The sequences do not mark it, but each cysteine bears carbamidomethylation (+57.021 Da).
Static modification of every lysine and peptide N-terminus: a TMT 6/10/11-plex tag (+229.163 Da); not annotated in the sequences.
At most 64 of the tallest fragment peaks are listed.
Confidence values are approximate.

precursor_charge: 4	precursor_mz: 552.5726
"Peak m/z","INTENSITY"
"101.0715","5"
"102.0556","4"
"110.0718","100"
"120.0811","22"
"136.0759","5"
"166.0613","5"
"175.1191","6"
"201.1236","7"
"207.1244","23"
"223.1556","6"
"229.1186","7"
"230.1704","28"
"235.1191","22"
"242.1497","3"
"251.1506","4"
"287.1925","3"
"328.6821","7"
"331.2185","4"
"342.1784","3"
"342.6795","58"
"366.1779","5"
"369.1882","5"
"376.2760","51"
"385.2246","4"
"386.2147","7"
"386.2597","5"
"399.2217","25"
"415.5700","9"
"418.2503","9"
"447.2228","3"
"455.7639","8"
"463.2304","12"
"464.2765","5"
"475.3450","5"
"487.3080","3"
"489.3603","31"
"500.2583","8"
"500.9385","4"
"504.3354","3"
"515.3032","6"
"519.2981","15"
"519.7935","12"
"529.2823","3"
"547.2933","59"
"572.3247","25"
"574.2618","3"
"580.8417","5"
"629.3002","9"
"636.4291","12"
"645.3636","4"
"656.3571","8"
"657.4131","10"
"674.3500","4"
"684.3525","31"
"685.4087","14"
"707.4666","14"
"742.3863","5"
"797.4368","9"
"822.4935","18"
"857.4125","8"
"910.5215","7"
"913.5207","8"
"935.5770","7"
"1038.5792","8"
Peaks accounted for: 376.2760 -> y1 +K, 489.3603 -> y2 +L, 636.4291 -> y3 +F, 707.4666 -> y4 +A, 822.4935 -> y5 +D, 935.5770 -> y6 +I, 331.2185 -> b1 +T, 418.2503 -> b2 +S, 547.2933 -> b3 +E, 684.3525 -> b4 +H, 342.6795 -> b4++, 797.4368 -> b5 +L, 399.2217 -> b5++, 910.5215 -> b6 +L, 455.7639 -> b6++, 1038.5792 -> b7 +Q, 519.7935 -> b7++, 500.9385 -> b11+++, 529.2823 -> b3-H2O, 742.3863 -> b11-NH3++, 519.2981 -> a3, 656.3571 -> a4, 201.1236 -> internal ID-CO, 207.1244 -> internal PH-CO, 223.1556 -> internal HL-CO, 229.1186 -> internal ID, 235.1191 -> internal PH, 242.1497 -> internal LQ, 251.1506 -> internal HL, 366.1779 -> internal HID, 447.2228 -> internal IDAF, 463.2304 -> internal PHID, 101.0715 -> imm(Q), 102.0556 -> imm(E), 110.0718 -> imm(H), 120.0811 -> imm(F), 230.1704 -> tag ion
Top hit: TSEHLLQPHIDAFLK
Reliability: very strong
Other possibilities: n/a
Mods: only the fixed ones | Elemental formula: C96[13C]8H165N23[15N]2O27 | Theoretical neutral mass: 2206.2516 Da | Cleavages seen: 13 of 14 | Species: Mus musculus | Neutral mass: 2206.261 Da | Stretches of unproven order: P8-H9

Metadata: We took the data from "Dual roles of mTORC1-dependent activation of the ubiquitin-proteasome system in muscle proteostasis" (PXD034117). Organism: Mus musculus. Conditions of this sample: material: skeletal muscle. The protease here was trypsin. The mass spectrometer was Q Exactive HF.